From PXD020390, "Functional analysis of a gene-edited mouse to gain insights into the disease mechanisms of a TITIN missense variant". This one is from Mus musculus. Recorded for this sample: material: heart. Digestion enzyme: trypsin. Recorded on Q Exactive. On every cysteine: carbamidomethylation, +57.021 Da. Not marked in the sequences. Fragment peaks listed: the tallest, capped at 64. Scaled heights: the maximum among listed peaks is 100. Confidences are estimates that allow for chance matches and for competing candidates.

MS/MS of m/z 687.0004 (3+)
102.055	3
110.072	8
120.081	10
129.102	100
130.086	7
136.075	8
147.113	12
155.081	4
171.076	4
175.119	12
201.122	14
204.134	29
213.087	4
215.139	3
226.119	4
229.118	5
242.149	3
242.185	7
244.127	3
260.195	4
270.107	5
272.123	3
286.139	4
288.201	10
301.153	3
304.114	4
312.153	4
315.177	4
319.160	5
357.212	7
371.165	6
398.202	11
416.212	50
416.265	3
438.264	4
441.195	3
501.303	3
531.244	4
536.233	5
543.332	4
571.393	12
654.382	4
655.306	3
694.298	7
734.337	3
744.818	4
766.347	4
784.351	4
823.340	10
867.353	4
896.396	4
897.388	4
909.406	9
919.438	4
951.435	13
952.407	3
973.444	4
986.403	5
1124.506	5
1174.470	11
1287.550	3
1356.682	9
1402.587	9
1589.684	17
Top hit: LKDLTSSDTFKEYDPDGK
Confidence in the match: 99%
Bonds covered: 13 of 17; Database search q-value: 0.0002; Neutral mass: 2057.979 Da; Stretches of unproven order: S6-F10
Peak assignments:
y1 +K: 147.113
y2 +G: 204.134
y3 +D: 319.160
y4 +P: 416.212
y5 +D: 531.244
y6 +Y: 694.298
y7 +E: 823.340
y8 +K: 951.435
y13++: 744.818
y14 +T: 1589.684
y16++ +DL: 909.406
y17++ +K: 973.444
b2 +LK: 242.185
b3 +D: 357.212
y1-H2O: 129.102
y1-NH3: 130.086
y3-H2O: 301.153
y4-H2O: 398.202
b16-H2O++: 919.438
int. DL-CO: 201.122
int. DP: 213.087
int. LT: 215.139
int. DL: 229.118
int. KD: 244.127
int. PDG: 270.107
int. SDT: 304.114
int. KEYD: 536.233
Imm-E: 102.055
Imm-F: 120.081
Imm-Y: 136.075